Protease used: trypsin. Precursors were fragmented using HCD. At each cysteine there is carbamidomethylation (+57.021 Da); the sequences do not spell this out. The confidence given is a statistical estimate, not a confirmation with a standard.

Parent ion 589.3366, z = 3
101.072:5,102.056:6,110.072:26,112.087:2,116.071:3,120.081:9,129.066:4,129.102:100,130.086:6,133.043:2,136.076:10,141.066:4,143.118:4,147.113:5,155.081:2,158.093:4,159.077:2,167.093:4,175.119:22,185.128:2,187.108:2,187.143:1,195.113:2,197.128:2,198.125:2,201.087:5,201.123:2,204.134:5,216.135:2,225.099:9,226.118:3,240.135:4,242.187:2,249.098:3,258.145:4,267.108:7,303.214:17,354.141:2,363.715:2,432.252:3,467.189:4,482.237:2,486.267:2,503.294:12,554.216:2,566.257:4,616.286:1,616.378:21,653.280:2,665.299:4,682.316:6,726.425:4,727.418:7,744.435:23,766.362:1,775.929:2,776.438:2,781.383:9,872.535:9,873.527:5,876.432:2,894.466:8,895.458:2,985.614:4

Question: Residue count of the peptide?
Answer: 15 residues in total.

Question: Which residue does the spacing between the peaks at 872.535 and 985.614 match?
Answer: It works out to 113.079, which fits leucine or isoleucine (L/I) (residue mass 113.084).

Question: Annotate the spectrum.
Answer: y1 (175.119) | y2 (303.214) | y3 (432.252) | y4 (503.294) | y5 (616.378) | y6 (744.435) | y7 (872.535) | y8 (985.614) | y13^2 (775.929) | b2 (216.135) | b4 (482.237) | b6 (682.316) | b7 (781.383) | b8 (894.466) | y1-NH3 (158.093) | y4-NH3 (486.267) | y6-H2O (726.425) | y6-NH3 (727.418) | y6-H2O^2 (363.715) | b2-H2O (198.125) | internal-LA (185.128) | internal-EA (201.087) | internal-SH (225.099) | internal-EK-H2O (240.135) | internal-LK (242.187) | internal-HE-H2O (249.098) | internal-EK (258.145) | internal-HE (267.108) | internal-SHE (354.141) | internal-HEAE (467.189) | imm Q (101.072) | imm E (102.056) | imm H (110.072) | imm R-NH3 (112.087) | y13^2 isotope (776.438)

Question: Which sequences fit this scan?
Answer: KSHEAEVLKQLAEKR
Estimated confidence: 0.99

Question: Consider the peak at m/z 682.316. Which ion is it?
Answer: At m/z 682.316: b6, corresponding to the first 6 residues (KSHEAE), charge 1+.

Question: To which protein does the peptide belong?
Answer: Stathmin (STMN1, P16949), residues 62 to 76.